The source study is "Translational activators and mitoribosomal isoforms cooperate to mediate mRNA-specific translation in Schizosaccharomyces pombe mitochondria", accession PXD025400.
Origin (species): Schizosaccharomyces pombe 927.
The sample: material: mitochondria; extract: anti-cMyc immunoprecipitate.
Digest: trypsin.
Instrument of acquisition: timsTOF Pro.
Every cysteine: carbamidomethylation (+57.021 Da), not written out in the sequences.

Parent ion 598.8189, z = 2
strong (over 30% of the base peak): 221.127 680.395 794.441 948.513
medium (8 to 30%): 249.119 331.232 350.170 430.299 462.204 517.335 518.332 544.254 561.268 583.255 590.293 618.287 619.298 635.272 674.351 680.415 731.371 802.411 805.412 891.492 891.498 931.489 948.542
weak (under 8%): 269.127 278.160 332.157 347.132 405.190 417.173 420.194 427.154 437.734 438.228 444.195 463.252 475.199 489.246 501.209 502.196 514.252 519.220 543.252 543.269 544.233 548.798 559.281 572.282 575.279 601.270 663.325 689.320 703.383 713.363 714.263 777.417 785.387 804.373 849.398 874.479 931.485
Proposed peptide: TFGPNYSVIAK - 99%
Modifications: none; Molecular formula: C56H85N13O16; Calculated monoisotopic mass: 1195.6237 Da; Bond coverage: 7 of 10; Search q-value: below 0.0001; Protein match: Uncharacterized acyltransferase C1851.02 (SPAC1851.02, Q9US20); Taxon: Schizosaccharomyces pombe; Observed mass: 1195.623 Da; Residues the ladder does not order: T1-F2, I9-K11
Matched peaks: a2 = 221.127; b2 = 249.119; y3 = 331.232; int(YSV-18) = 332.157; int(YSV) = 350.170; y4 = 430.299; y8-17^2 = 437.734; int(YSVI) = 463.252; y5 = 517.335; int(PNYSV) = 561.268; int(PNYSVI) = 674.351; y6 = 680.395; y7-17 = 777.417; y7 = 794.441; y8 = 891.492; y9-17 = 931.489; y9 = 948.513